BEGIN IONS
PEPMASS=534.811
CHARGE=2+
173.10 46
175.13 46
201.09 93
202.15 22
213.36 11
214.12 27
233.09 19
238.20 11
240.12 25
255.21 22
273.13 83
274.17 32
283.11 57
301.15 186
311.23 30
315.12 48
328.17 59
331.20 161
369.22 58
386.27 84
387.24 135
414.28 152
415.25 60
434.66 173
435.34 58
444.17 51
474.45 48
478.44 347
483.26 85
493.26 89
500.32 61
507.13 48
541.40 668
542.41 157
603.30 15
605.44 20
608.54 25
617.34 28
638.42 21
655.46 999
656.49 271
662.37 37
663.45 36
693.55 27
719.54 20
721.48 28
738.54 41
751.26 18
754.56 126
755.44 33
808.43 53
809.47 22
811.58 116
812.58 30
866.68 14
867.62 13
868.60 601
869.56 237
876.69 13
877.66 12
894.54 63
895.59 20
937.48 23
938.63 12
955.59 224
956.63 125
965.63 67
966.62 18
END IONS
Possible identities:
1. ISGGVNPLGVR [99%]
Modifications: none
Formula: C46H81N15O14
Share of listed intensity explained: 76%
Measured neutral mass: 1067.607 Da
Ions assigned: 655.46 (y6); 541.40 (y5); 868.60 (y9); 478.44 (y10²⁺); 656.49 (y6 isotope); 869.56 (y9 isotope); 955.59 (y10); 434.66 (y9²⁺); 331.20 (y3); 542.41 (y5 isotope); 414.28 (b5); 754.56 (y7); 956.63 (y10 isotope); 811.58 (y8); 201.09 (b2); 386.27 (a5); 894.54 (b10); 500.32 (a6); 415.25 (b5 isotope); 315.12 (b4); 175.13 (y1); 173.10 (a2); 738.54 (b8); 755.44 (y7 isotope); 812.58 (y8 isotope); 721.48 (b8-NH3); 240.12 (b3-H2O); 937.48 (y10-H2O); 638.42 (y6-NH3); 895.59 (b10 isotope)

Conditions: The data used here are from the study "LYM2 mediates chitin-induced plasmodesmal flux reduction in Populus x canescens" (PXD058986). Origin (species): Populus tremula x Populus alba. The study asks whether poplar LYM2 paralogs and PcLYM2-2 splice variants are made as proteins and bind chitin. Leaf protein extracts of soil-grown grey poplar were enriched on chitin magnetic beads, and the pull-downs were separated by SDS-PAGE, digested in-gel and analysed by LC-MS/MS; there is no control group. Experimental condition: strain: INRA 717-1B4; material: leaf; extract: chitin bead affinity pull-down, SDS-PAGE gel slice in-gel tryptic digest. The digestion used trypsin. Source instrument: LTQ Orbitrap Velos. Fragment m/z values are accurate only to about 0.5.